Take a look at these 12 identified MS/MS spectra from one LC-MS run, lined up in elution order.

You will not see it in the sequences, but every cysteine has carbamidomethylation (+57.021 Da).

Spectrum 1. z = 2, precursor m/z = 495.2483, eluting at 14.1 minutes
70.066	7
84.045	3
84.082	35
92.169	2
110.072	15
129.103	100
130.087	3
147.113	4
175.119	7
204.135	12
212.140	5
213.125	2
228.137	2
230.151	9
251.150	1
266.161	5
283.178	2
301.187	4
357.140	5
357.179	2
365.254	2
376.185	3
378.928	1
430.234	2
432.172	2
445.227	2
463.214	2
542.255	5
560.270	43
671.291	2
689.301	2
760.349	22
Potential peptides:
1. TKAEPSGDGK | 0.99
Error: -0.5 ppm
Cleavages seen: 7 of 9
Taxon: Leishmania mexicana
Matched peaks: y1-H2O at 129.103, y6 at 560.270, Imm-K-NH3 at 84.082, y8 at 760.349, y2 at 204.135, b2 at 230.151, Imm-P at 70.066, y6-H2O at 542.255, PSGD internal at 357.140, b2-H2O at 212.140, y1 at 147.113, b3 at 301.187, Imm-E-H2O at 84.045, y4 at 376.185, y1-NH3 at 130.087, y5 at 463.214, b2-NH3 at 213.125, b4 at 430.234, b3-H2O at 283.178

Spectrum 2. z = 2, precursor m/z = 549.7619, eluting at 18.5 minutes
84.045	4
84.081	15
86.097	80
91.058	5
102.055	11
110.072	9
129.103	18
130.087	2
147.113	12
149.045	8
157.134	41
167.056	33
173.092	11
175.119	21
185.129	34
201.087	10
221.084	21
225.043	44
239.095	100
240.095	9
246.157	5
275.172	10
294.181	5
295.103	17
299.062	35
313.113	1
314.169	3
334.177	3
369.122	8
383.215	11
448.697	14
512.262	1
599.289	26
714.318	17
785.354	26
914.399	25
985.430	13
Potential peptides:
1. LAEADSEHAR | 0.99
Error: -0.8 ppm
Cleavages seen: 9 of 9
Taxon: Leishmania mexicana
Matched peaks: Imm-L/I at 86.097, a2 at 157.134, b2 at 185.129, y5 at 599.289, y7 at 785.354, y8 at 914.399, y1 at 175.119, y6 at 714.318, y8-H2O²⁺ at 448.697, y9 at 985.430, y3 at 383.215, AE-CO internal at 173.092, Imm-E at 102.055, AE internal at 201.087, Imm-H at 110.072, y2 at 246.157, Imm-E-H2O at 84.045, b3 at 314.169, y4 at 512.262

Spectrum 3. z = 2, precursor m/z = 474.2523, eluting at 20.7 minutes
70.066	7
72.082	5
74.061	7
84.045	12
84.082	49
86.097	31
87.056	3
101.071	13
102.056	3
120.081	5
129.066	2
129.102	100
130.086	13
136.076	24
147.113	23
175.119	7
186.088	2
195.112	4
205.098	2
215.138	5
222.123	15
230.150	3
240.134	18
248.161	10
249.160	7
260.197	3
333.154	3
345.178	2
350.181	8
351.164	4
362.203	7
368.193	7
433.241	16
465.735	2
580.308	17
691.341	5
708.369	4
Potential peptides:
1. [-17.0265]-QKQFANTK | 0.99
Error: +3.0 ppm
Cleavages seen: 6 of 7
Matched peaks: y1-H2O at 129.102, Imm-K-NH3 at 84.082, y1 at 147.113, b2 at 240.134, y5 at 580.308, y4 at 433.241, b2-H2O at 222.123, Imm-Q at 101.071, y1-NH3 at 130.086, a1 at 84.045, y2 at 248.161, b3-H2O at 350.181, b3 at 368.193, Imm-T at 74.061, y3 at 362.203, Imm-F at 120.081, y6-NH3 at 691.341, b3-NH3 at 351.164, y6 at 708.369, y2-H2O at 230.150, Imm-N at 87.056, FAN internal at 333.154, y3-NH3 at 345.178, precursor-NH3²⁺ at 465.735

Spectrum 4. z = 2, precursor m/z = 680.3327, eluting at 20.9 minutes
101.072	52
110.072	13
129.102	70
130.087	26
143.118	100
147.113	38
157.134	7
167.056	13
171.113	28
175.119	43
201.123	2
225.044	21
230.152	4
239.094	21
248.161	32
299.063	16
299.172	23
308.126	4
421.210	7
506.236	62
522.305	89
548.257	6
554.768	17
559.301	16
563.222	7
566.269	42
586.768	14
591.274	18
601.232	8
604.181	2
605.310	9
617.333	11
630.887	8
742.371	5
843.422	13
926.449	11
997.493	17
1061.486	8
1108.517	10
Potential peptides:
1. GIQAM[+15.9949]THEEVTK | 0.99
Error: +0.6 ppm
Cleavages seen: 7 of 11
Taxon: Leishmania mexicana
Matched peaks: a2 at 143.118, y1-H2O at 129.102, Imm-Q at 101.072, y1 at 147.113, y2 at 248.161, b2 at 171.113, y1-NH3 at 130.087, b3 at 299.172, y9-CH4SO at 997.493, y10-NH3²⁺ at 586.768, Imm-H at 110.072, y7 at 843.422, y5 at 605.310, y9 at 1061.486, y6 at 742.371, y2-H2O at 230.152

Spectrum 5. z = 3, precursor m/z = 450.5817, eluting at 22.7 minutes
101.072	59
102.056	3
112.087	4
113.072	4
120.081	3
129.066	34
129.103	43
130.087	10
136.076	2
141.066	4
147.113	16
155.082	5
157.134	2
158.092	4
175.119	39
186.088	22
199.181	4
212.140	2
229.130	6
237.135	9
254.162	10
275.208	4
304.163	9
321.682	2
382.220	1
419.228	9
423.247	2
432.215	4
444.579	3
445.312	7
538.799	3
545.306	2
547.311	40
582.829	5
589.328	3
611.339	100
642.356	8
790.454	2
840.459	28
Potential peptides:
1. GAGAPRPTPLQER | 0.99
Error: +1.6 ppm
Cleavages seen: 8 of 12
Matched peaks: y11²⁺ at 611.339, a2 at 101.072, y9²⁺ at 547.311, y1 at 175.119, b2 at 129.066, y7 at 840.459, b3 at 186.088, PR internal at 254.162, y2 at 304.163, y5 at 642.356, y10²⁺ at 582.829, Imm-R-NH3 at 112.087, a3 at 158.092, b7-H2O at 589.328, Imm-E at 102.056, precursor-H2O³⁺ at 444.579, y9-NH3²⁺ at 538.799, y4 at 545.306, y5²⁺ at 321.682, GAPR internal at 382.220

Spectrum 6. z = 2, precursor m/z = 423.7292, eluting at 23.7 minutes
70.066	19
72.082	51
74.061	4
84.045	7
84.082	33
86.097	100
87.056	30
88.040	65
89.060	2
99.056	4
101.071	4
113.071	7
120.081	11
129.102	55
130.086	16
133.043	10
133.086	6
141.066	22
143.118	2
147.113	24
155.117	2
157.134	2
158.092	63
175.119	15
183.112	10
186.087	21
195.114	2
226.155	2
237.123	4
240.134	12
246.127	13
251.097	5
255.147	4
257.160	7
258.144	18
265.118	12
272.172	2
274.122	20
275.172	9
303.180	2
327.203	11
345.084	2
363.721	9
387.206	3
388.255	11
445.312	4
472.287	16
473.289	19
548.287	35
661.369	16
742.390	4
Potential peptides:
1. NALCLQK | 0.99
Error: +1.1 ppm
Cleavages seen: 5 of 6
Taxon: Leishmania mexicana
Matched peaks: Imm-L/I at 86.097, a2 at 158.092, y1-H2O at 129.102, y4 at 548.287, Imm-K-NH3 at 84.082, a1 at 87.056, y1 at 147.113, b2 at 186.087, LC internal at 274.122, y2-NH3 at 258.144, y1-NH3 at 130.086, y5 at 661.369, LC-CO internal at 246.127, y3 at 388.255, Imm-C(cam) at 133.043, y2 at 275.172, Imm-Q-NH3 at 84.045, y2-H2O at 257.160, Imm-Q at 101.071, LCL internal at 387.206

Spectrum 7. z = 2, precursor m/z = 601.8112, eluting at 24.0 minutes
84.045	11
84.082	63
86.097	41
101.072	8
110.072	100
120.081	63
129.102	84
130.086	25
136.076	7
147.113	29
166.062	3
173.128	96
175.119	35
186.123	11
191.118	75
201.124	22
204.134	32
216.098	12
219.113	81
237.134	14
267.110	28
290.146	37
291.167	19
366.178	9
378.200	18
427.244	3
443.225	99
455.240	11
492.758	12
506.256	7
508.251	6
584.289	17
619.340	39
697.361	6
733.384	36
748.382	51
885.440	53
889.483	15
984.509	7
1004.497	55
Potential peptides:
1. AFVHELQSSGK | 0.99
Error: -1.1 ppm
Cleavages seen: 9 of 10
Taxon: Leishmania mexicana
Matched peaks: Imm-H at 110.072, y8²⁺ at 443.225, y1-H2O at 129.102, b2 at 219.113, a2 at 191.118, Imm-F at 120.081, Imm-K-NH3 at 84.082, y8 at 885.440, y7 at 748.382, Imm-L/I at 86.097, y6 at 619.340, y2 at 204.134, y1 at 147.113, HE internal at 267.110, y1-NH3 at 130.086, y3 at 291.167, y4 at 378.200, VH internal at 237.134, y9²⁺ at 492.758, QS internal at 216.098, Imm-E-H2O at 84.045, y2-H2O at 186.123, b4 at 455.240, y7-NH3²⁺ at 366.178, Imm-Q at 101.072, y9 at 984.509, y5 at 506.256, HELQ internal at 508.251, b6 at 697.361, a4 at 427.244

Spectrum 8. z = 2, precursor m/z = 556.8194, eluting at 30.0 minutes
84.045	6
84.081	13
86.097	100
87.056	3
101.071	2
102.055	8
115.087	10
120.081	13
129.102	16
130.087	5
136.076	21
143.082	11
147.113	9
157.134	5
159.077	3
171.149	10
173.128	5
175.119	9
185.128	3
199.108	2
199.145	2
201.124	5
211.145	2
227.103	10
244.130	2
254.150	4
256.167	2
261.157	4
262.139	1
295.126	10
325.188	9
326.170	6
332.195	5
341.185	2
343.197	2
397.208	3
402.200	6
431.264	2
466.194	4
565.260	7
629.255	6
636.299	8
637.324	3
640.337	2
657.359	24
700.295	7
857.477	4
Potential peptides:
1. AALSLPEVANK | 0.99
Error: +0.5 ppm
Cleavages seen: 8 of 10
Taxon: Leishmania mexicana
Matched peaks: Imm-L/I at 86.097, y6 at 657.359, y1-H2O at 129.102, Imm-K-NH3 at 84.081, b2 at 143.082, a2 at 115.087, PE internal at 227.103, b4-H2O at 325.188, y1 at 147.113, Imm-E at 102.055, Imm-E-H2O at 84.045, PEV internal at 326.170, LS internal at 201.124, y3 at 332.195, y1-NH3 at 130.087, AL-CO internal at 157.134, LS-CO internal at 173.128, y2 at 261.157, y8 at 857.477, PEVA internal at 397.208, Imm-N at 87.056, AL internal at 185.128, b4 at 343.197, b3 at 256.167, PE-CO internal at 199.108, y2-NH3 at 244.130, y6-NH3 at 640.337, y4 at 431.264, LP internal at 211.145

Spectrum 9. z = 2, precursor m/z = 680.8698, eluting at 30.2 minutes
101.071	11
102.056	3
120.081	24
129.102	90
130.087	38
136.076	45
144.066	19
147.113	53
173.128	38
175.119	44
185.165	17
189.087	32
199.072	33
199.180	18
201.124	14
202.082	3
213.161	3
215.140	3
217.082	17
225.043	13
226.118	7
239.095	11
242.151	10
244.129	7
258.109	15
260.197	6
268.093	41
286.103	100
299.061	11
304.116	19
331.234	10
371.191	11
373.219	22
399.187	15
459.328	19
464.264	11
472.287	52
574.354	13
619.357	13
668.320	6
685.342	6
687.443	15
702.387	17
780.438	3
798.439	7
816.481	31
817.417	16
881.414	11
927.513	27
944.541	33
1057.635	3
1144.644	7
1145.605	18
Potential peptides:
1. DTSIQEIDKAIK | 0.99
Error: +0.4 ppm
Cleavages seen: 10 of 11
Taxon: Leishmania mexicana
Matched peaks: b3-H2O at 286.103, y1-H2O at 129.102, y1 at 147.113, SI-CO internal at 173.128, y1-NH3 at 130.087, b2-H2O at 199.072, y8 at 944.541, a2 at 189.087, y7 at 816.481, y8-NH3 at 927.513, b3 at 304.116, y4 at 459.328, b2 at 217.082, QE internal at 258.109, y6 at 687.443, b4-H2O at 399.187, SI internal at 201.124, y5 at 574.354, Imm-Q at 101.071, IQE internal at 371.191, y8-NH3²⁺ at 464.264, IQ internal at 242.151, y3 at 331.234, DK internal at 244.129, y10 at 1144.644, y2 at 260.197, Imm-E at 102.056, y9 at 1057.635
Apparently also in the isolation window: GGSNYDM[+15.9949]FPLSR (2+), giving y1 at 175.119, b3 at 202.082, y4 at 472.287, y5 at 619.357, y7 at 881.414

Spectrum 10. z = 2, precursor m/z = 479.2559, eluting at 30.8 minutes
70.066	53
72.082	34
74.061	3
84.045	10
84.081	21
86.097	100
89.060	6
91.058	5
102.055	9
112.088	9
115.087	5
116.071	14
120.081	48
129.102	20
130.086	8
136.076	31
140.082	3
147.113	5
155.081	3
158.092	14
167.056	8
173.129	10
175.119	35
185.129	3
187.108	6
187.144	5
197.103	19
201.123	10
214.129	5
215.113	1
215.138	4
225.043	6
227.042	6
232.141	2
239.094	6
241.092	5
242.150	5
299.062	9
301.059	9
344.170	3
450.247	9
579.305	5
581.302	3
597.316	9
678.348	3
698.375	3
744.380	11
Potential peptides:
1. GRFFAFGR | 0.99
Error: -0.9 ppm
Cleavages seen: 6 of 7
Taxon: Leishmania mexicana
Matched peaks: Imm-F at 120.081, y1 at 175.119, b2-NH3 at 197.103, y1-NH3 at 158.092, y6 at 744.380, Imm-R-NH3 at 112.088, y4 at 450.247, y5 at 597.316, b2 at 214.129, b5 at 579.305, b3-NH3 at 344.170, y2 at 232.141, y2-NH3 at 215.113

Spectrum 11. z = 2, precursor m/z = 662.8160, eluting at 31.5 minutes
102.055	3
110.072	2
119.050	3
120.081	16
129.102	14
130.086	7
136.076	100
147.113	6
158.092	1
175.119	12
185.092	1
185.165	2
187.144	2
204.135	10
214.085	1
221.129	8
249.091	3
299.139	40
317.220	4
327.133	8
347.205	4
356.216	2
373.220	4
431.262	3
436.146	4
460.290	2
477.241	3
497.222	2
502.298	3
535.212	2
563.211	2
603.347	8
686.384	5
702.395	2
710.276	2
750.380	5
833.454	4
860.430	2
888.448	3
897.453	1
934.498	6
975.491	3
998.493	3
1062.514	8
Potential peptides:
1. YYTFM[+15.9949]TANLGK | 0.99
Error: +0.4 ppm
Cleavages seen: 9 of 10
Taxon: Leishmania mexicana
Matched peaks: Imm-Y at 136.076, a2 at 299.139, Imm-F at 120.081, y1-H2O at 129.102, y2 at 204.135, b2 at 327.133, y6 at 603.347, y1-NH3 at 130.086, y1 at 147.113, y9-CH4SO at 934.498, y7 at 750.380, y7-CH4SO at 686.384, y8-CH4SO at 833.454, y3 at 317.220, y5 at 502.298, y4 at 431.262, y9 at 998.493, y8 at 897.453
Apparently also in the isolation window: M[+15.9949]TNEAFIVSSGENQITAR (3+), giving y1 at 175.119, b2 at 249.091, y3 at 347.205, y4 at 460.290, b5 at 563.211, y6 at 702.395, y8 at 888.448, y9 at 975.491, y10 at 1062.514

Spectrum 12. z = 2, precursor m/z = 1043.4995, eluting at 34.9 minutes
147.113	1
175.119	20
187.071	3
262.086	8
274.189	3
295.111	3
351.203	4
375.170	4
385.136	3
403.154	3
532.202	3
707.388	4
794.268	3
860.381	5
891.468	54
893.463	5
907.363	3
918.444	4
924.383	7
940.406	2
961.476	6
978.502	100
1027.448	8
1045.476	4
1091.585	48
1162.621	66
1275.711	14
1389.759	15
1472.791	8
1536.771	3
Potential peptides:
1. ADESFM[+15.9949]NLAISPSGNYVVR | 0.99
Error: +0.4 ppm
Cleavages seen: 12 of 18
Taxon: Leishmania mexicana
Matched peaks: y9 at 978.502, y11 at 1162.621, y8 at 891.468, y10 at 1091.585, y1 at 175.119, y13 at 1389.759, y12 at 1275.711, M[+15.9949]N internal at 262.086, y14-CH4SO at 1472.791, b8 at 924.383, y9-NH3 at 961.476, b8-CH4SO at 860.381, y6 at 707.388, M[+15.9949]NL internal at 375.170, b7-NH3 at 794.268, b2 at 187.071, b4 at 403.154, b4-H2O at 385.136, b5-H2O at 532.202, y2 at 274.189, y14 at 1536.771, b8-NH3 at 907.363, FM[+15.9949] internal at 295.111

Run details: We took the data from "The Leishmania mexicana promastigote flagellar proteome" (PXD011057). The sample comes from Leishmania mexicana MHOM/GT/2001/U1103. Conditions of this sample: run type: fraction series; time: promastigote stage; material: deflagellated cell bodies; extract: detergent-soluble (1% octylglucoside supernatant); fraction: gel slice 3. Peptides were produced with trypsin as the protease. MS instrument: Q Exactive.